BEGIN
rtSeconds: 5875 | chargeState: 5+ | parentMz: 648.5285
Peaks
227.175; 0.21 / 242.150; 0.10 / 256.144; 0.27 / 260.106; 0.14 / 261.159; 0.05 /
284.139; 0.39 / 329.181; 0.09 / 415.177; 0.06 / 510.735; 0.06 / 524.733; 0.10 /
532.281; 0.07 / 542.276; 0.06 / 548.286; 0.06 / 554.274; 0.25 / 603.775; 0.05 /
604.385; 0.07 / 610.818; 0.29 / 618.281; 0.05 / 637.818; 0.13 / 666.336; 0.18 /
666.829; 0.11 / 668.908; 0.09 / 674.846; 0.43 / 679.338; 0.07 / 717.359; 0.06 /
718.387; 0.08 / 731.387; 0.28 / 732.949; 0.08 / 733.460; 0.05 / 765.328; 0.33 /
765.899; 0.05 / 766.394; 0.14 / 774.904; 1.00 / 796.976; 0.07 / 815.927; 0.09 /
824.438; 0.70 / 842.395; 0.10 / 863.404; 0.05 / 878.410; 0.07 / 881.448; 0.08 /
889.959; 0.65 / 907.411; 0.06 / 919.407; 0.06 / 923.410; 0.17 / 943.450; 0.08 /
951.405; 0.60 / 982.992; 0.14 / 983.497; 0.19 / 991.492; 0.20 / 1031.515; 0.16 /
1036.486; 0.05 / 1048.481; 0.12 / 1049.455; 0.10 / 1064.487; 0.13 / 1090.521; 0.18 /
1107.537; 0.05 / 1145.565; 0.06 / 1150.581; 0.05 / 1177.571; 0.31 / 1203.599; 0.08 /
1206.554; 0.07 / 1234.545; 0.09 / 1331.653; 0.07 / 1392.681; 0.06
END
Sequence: IIGGQDAAHGAWPWMVSLQIFTYHNNRR (prob. 90%)
Error: +0.6 ppm
Intensity explained: 69%
Cleavages seen: 11 of 27
Order taken from the database: G3-A11, F21-R28
Assigned peaks: y12^2 774.904, y13^2 824.438, y14^2 889.959, y10^2 674.846, internal-WP 284.139, b12 1177.571, y9^2 610.818, y11^2 731.387, internal-WP-CO 256.144, y8^2 554.274, b2 227.175, b11 991.492, y15^2 M+1 983.497, y10-NH3^2 666.336, y8-NH3 1090.521, y16^2 1031.515, y15^2 982.992, y12-NH3^2 766.394, b13^2 637.818, y6-NH3 842.395, internal-LQ 242.150, internal-SLQ 329.181, y13-NH3^2 815.927, y9-NH3 1203.599, y14-NH3^2 881.448, y7-NH3 943.450, y10-NH3 1331.653, y5-NH3 679.338, internal-PWM 415.177, y4-NH3 542.276, y8 1107.537, internal-IF 261.159, y12-H2O^2 765.899

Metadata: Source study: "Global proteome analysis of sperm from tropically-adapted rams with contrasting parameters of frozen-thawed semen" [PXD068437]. The sample originates from Ovis aries. Digestion was done with trypsin. Instrument used: Q Exactive Plus.